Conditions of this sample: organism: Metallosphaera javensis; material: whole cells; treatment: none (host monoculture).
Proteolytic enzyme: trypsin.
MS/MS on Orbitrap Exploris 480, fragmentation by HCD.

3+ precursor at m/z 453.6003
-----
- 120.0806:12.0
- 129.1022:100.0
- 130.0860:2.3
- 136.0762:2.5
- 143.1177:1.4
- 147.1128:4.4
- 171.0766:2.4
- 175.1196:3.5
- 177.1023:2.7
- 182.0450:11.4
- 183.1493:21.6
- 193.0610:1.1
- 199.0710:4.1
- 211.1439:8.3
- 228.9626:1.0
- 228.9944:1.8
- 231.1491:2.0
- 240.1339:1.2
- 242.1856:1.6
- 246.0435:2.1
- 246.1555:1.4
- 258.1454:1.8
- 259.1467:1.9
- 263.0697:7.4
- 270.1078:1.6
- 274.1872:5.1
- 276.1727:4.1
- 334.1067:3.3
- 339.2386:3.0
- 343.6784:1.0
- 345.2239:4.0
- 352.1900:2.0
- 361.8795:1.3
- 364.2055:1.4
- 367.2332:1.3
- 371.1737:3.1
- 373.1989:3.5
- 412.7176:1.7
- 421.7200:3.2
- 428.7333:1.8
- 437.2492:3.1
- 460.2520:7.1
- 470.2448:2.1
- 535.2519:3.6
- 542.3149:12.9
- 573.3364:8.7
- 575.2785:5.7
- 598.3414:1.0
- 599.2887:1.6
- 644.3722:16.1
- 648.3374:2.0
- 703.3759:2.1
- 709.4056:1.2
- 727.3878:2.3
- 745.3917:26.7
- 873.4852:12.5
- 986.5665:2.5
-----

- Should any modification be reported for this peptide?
  Yes - carbamidomethylation on C8.

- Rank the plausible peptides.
  FKPIKPLC(cam)VEK (0.99)

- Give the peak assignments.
  y1-H2O 129.10 | y6 745.39 | b9++ 542.31 | y7 873.49 | imm. F 120.08 | y1 147.11 | b2 276.17 | a3 345.22 | y4 535.25 | y6++ 373.20 | y7++ 437.25 | int PLC(cam) 371.17 | int KPI 339.24 | y8 986.57 | y1-NH3 130.09 | y6-H2O 727.39 | int PLC(cam)V 470.24 | y5 648.34 | b2-NH3 259.15 | y7-NH3++ 428.73 | y2-H2O 258.15 | int PLC(cam)VE 599.29 | y9+++ 361.88 | int PIKPLC(cam) 709.41